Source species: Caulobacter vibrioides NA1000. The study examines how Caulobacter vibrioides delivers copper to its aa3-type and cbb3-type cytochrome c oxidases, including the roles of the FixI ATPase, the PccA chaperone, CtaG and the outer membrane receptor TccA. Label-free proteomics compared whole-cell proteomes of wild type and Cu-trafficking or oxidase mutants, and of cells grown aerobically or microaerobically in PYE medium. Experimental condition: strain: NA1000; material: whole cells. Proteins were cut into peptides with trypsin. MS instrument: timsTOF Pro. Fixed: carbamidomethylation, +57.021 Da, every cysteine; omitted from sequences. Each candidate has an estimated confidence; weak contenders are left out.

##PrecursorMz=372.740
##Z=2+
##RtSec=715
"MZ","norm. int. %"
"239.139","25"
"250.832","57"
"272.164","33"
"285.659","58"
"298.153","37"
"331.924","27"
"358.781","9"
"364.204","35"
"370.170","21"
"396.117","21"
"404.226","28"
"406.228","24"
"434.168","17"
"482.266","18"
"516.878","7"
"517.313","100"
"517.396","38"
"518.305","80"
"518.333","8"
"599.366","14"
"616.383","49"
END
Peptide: KVLSAAR [probable, 95%]
Elemental formula: C32H61N11O9; Protein match: RNA-binding protein, YlxR family (CCNA_00042, A0A0H3C2L2); Protein positions: 144-150; Taxon: Caulobacter vibrioides; Precursor neutral mass: 743.465 Da; Order not shown by the fragments: S4-R7
Fragment annotation:
404.23  y(4)
517.31  y(5)
616.38  y(6)